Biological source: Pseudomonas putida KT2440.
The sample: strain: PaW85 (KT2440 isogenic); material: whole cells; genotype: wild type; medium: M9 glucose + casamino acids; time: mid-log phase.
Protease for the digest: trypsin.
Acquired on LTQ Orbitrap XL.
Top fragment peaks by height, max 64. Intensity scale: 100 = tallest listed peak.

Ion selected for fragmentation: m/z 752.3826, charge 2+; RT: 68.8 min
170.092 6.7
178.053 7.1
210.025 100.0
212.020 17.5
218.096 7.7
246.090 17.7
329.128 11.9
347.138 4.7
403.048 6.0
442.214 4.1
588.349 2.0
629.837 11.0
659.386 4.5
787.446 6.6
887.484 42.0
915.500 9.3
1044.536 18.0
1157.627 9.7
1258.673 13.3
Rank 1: NMTIEQQAGEVRK (prob. 0.99)
Mods: none
Monoisotopic mass: 1502.7511 Da
Mass error: -0.3 ppm
Explained intensity: 40%
Cleavages seen: 7 of 12
From protein: Inosine-5'-monophosphate dehydrogenase (guaB, Q88P22)
Residues: 73-85
Precursor neutral mass: 1502.751 Da
Order not fixed by the main ion series: N1-M2, G9-K13
Assigned peaks: 218.10 is a_2+; 246.09 is b_2+; 329.13 is b_3-H2O+; 347.14 is b_3+; 442.21 is b_4-H2O+; 588.35 is y_5+; 629.84 is y_11++; 659.39 is y_6+; 787.45 is y_7+; 915.50 is y_8+; 1044.54 is y_9+; 1157.63 is y_10+; 1258.67 is y_11+